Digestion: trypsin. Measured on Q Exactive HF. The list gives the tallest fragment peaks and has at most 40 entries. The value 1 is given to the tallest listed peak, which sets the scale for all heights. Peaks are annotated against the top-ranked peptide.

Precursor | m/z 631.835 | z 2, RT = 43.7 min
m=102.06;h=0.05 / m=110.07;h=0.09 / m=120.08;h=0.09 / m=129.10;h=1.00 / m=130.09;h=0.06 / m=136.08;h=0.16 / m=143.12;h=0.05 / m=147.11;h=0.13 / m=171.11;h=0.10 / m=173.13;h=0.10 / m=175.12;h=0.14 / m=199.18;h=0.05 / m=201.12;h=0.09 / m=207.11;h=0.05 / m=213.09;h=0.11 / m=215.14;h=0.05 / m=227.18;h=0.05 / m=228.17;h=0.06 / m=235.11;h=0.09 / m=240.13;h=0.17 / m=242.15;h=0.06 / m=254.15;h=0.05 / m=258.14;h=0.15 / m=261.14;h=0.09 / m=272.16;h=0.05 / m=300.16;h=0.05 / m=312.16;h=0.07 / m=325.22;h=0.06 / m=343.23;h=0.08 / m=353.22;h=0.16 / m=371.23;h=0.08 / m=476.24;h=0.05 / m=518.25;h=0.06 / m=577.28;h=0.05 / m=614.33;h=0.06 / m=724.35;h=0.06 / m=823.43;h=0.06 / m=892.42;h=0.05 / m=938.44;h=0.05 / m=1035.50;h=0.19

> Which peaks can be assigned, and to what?
- imm(E), 102.06
- imm(F), 120.08
- y1-H2O, 129.10
- y1-NH3, 130.09
- y1, 147.11
- b2, 228.17
- y2-H2O, 258.14
- int. PDV, 312.16
- b3, 325.22
- y4, 476.24
- y9^2+, 518.25
- y5, 577.28
- y6, 724.35
- y7, 823.43
- y8, 938.44
- y9, 1035.50

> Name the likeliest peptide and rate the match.
  VKPDVFTAEEK: 99%